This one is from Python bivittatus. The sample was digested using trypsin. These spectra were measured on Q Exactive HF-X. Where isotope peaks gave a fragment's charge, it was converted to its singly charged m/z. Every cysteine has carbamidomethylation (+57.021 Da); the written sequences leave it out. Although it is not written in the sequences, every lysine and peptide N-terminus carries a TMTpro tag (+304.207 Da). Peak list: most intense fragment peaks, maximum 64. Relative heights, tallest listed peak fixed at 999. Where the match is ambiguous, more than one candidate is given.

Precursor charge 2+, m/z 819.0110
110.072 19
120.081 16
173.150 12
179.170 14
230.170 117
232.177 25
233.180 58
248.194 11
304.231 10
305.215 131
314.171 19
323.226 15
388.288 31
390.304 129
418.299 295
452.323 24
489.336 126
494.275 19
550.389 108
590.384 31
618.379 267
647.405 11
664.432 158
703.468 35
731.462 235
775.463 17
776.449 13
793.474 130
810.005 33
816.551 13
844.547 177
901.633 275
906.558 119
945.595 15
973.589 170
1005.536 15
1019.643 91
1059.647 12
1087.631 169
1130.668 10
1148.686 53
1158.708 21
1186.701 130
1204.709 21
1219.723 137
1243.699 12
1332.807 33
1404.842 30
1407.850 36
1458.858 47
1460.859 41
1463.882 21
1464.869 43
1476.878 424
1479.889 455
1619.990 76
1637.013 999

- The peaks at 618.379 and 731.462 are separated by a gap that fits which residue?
  The observed gap, 113.083, agrees with the residue mass of leucine or isoleucine (L/I), 113.084.

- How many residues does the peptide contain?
  Length: 9 residues.

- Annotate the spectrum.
  550.389: y2+ | 664.432: y3+ | 793.474: y4+ | 906.558: y5+ | 1019.643: y6+ | 1148.686: y7+ | 1219.723: y8+ | 418.299: b1+ | 489.336: b2+ | 618.379: b3+ | 731.462: b4+ | 844.547: b5+ | 973.589: b6+ | 1087.631: b7+ | 1186.701: b8+ | 647.405: y3-NH3+ | 775.463: y4-H2O+ | 776.449: y4-NH3+ | 1130.668: y7-H2O+ | 390.304: a1+ | 590.384: a3+ | 703.468: a4+ | 816.551: a5+ | 945.595: a6+ | 1158.708: a8+ | 810.005: precursor-H2O++ | 1637.013: precursor+ | 314.171: internal-AEL | 305.215: tag ion

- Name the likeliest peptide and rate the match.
  IAELLENVK - 0.99